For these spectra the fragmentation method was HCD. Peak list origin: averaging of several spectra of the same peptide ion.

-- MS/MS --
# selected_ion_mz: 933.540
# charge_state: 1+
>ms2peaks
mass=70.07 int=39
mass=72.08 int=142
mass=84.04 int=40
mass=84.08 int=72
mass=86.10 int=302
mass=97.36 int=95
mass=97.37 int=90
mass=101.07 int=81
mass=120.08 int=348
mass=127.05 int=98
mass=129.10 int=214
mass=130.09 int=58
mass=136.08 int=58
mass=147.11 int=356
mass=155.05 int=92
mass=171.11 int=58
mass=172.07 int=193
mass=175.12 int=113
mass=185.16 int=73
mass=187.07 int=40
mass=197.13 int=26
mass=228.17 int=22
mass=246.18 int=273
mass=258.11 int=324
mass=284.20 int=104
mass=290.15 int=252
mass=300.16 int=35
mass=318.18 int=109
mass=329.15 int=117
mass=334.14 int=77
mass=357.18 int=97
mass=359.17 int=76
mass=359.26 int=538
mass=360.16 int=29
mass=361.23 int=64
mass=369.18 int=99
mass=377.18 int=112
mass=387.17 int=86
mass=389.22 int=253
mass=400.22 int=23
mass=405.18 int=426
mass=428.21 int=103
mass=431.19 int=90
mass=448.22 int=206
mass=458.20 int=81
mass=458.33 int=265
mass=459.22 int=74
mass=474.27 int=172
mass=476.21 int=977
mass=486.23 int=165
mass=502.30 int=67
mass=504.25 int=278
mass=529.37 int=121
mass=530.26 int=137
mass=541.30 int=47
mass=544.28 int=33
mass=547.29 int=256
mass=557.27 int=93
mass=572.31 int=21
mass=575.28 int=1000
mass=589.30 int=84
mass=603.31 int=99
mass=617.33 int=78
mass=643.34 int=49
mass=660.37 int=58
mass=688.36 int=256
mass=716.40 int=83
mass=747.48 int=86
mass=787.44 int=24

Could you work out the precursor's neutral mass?
The m/z less the proton mass (1.00728), all multiplied by 1, is 932.533 Da.

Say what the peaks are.
y1+ +K at 147.11 | y2+ +V at 246.18 | y3+ +I at 359.26 | y4+ +V at 458.33 | y5+ +A at 529.37 | y7+ +AF at 747.48 | b2+ +AD at 187.07 | b3+ +A at 258.11 | b4+ +F at 405.18 | b5+ +A at 476.21 | b6+ +V at 575.28 | b7+ +I at 688.36 | b8+ +V at 787.44 | y1-H2O+ at 129.10 | y2-H2O+ at 228.17 | b4-H2O+ at 387.17 | b5-H2O+ at 458.20 | b6-H2O+ at 557.27 | a4+ at 377.18 | a5+ at 448.22 | a6+ at 547.29 | a7+ at 660.37 | int(AV) at 171.11 | int(AVI) at 284.20 | int(AFA) at 290.15 | int(FAV) at 318.18 | int(DAF) at 334.14 | int(AFAV) at 389.22 | immonium V at 72.08 | immonium K-NH3 at 84.08 | immonium L/I at 86.10 | immonium F at 120.08

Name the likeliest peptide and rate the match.
ADAFAVIVK (secure, 99%)